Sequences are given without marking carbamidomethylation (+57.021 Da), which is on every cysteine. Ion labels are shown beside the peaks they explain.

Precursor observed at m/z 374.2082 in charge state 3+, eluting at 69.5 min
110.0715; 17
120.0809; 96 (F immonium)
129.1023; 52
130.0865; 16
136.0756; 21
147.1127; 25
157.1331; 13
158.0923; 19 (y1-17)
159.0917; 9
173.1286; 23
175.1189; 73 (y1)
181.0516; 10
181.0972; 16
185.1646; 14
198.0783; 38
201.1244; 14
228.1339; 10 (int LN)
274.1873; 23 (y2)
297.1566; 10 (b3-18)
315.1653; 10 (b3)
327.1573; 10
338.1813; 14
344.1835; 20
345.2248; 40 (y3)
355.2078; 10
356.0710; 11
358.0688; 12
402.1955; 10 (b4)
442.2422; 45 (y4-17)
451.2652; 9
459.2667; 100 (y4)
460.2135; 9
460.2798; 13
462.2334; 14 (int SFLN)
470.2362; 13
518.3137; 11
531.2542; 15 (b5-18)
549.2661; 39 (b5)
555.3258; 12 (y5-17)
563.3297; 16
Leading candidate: DKASFLNAVR (secure, 99%)
Mods: none; Precursor mass error: -0.8 ppm; Bond coverage: 7 of 9; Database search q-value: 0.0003; Measured neutral mass: 1119.603 Da

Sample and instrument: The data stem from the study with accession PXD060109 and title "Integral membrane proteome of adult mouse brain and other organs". Taxonomy: Mus musculus. Proteins were cut into peptides with trypsin.